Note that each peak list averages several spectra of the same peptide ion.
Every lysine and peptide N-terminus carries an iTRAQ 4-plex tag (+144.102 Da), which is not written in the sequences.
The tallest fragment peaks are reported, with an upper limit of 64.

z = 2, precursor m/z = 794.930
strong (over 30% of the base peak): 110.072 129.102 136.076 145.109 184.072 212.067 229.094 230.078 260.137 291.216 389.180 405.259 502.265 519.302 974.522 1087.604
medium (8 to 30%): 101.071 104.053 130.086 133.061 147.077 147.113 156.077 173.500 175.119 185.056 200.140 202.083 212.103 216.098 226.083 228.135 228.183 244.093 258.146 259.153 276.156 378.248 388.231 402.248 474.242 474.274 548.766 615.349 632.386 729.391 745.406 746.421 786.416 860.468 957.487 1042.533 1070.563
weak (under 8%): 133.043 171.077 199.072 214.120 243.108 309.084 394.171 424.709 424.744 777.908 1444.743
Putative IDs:
* DEIINNNLNNK (firm)
Mods: only the fixed ones
Chemical formula: C61[13C]6H113N19[15N]2O23
Theoretical neutral mass: 1587.8460 Da
Intensity explained: 53%
Bonds covered: 9 of 10
Order not shown by the fragments: none
Ions assigned:
- y1, 291.216
- y2, 405.259
- y3, 519.302
- y4, 632.386
- y6, 860.468
- y7, 974.522
- y8, 1087.604
- b1, 260.137
- b2, 389.180
- b3, 502.265
- b4, 615.349
- b5, 729.391
- b7, 957.487
- b8, 1070.563
- y2-NH3, 388.231
- a3, 474.274
- precursor-NH3++, 786.416
- int IN-CO, 200.140
- int IN, 228.135
- int NN, 229.094
- whole tag, 145.109

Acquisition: The material is from Plasmodium falciparum. Frag. method: HCD.